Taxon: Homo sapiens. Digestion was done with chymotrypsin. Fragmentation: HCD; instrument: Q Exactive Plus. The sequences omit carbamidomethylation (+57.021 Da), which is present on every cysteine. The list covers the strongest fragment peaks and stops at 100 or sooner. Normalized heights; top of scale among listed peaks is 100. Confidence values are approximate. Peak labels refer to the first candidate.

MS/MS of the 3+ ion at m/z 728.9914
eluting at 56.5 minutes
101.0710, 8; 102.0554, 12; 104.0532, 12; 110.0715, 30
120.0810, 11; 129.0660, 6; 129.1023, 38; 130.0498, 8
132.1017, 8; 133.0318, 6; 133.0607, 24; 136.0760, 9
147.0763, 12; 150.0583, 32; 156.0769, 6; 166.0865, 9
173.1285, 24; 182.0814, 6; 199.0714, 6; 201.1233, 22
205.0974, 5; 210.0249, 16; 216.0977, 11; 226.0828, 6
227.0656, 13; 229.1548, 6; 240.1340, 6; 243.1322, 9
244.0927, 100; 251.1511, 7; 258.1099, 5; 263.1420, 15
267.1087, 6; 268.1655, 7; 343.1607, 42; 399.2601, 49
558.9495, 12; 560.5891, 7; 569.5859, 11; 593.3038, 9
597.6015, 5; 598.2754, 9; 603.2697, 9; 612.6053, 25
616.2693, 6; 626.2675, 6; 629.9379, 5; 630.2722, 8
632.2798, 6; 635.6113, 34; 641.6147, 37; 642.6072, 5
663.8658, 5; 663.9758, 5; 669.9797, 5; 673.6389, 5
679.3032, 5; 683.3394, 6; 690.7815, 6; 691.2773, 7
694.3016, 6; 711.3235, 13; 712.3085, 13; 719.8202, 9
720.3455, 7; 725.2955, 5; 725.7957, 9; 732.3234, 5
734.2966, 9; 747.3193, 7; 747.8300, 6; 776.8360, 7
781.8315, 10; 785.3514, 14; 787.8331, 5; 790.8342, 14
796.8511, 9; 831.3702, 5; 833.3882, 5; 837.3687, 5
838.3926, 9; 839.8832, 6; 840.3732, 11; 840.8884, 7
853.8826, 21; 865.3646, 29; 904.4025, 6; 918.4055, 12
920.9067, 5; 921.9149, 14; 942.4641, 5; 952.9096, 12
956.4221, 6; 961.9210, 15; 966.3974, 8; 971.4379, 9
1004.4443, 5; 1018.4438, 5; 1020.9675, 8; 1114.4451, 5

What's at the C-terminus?
Methionine, symbol M.

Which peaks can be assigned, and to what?
y1 +M (150.0583) | y2 +L (263.1420) | y5 +HES (616.2693) | y6 +M (747.3193) | y12²⁺ (732.3234) | y13²⁺ +E (796.8511) | y14²⁺ +H (865.3646) | y15²⁺ +L (921.9149) | y16²⁺ +V (971.4379) | b2 +DQ (244.0927) | b3 +V (343.1607) | b5 +LH (593.3038) | b7 +ED (837.3687) | b8 +E (966.3974) | b12²⁺ (719.8202) | b13²⁺ +M (785.3514) | b14²⁺ +H (853.8826) | b15²⁺ +E (918.4055) | b16²⁺ +S (961.9210) | b17²⁺ +L (1018.4438) | y5-H2O (598.2754) | y13-H2O²⁺ (787.8331) | b2-H2O (226.0828) | b2-NH3 (227.0656) | b12-NH3²⁺ (711.3235) | b13-NH3²⁺ (776.8360) | b16-H2O²⁺ (952.9096) | a2 (216.0977) | int(SL-CO) (173.1285) | int(SL) (201.1233) | int(LH) (251.1511) | int(HE) (267.1087) | imm(Q) (101.0710) | imm(E) (102.0554) | imm(M) (104.0532) | imm(H) (110.0715)

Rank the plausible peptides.
1) DQVLHEDETTNRMHESLM | high

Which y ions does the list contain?
y1, y2, y5, y6, y12, y13, y14, y15 and y16.

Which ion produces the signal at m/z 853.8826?
For m/z 853.8826, the assignment is b14²⁺: the first 14 residues (DQVLHEDETTNRMH), charge 2+.

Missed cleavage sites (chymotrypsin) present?
2, located after L4 and L17.

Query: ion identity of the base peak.
mz=244.0927; ion=b2; description=the first 2 residues (DQ), charge 1+